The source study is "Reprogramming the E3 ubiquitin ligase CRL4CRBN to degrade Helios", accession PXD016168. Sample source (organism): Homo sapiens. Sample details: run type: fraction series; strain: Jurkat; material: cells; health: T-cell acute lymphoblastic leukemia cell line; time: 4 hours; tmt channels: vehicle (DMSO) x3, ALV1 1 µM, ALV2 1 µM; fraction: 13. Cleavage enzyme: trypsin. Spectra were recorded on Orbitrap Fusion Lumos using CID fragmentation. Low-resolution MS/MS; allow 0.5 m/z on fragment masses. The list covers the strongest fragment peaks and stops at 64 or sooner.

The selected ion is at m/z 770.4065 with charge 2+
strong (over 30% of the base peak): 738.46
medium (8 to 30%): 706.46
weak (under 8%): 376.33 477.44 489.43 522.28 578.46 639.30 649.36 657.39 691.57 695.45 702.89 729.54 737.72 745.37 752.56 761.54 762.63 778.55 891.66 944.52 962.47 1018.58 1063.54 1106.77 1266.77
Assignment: C(cam)IC(cam)SQLSLTTK(tmt) - good, 90%
Mods: carbamidomethylation on C1, carbamidomethylation on C3 and a TMT 6/10/11-plex tag on K11 | Formula: C61[13C]4H115N16[15N]O21S2 | Calculated monoisotopic mass: 1538.7999 Da | Error: -1.0 ppm | Matched intensity: 14% | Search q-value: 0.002 | Protein match: Secernin-1 (SCRN1, Q12765)
Peak identities:
376.33	y1
477.44	y2
578.46	y3
649.36	b5
691.57	y4
778.55	y5
891.66	y6
944.52	b8-H2O
1063.54	b9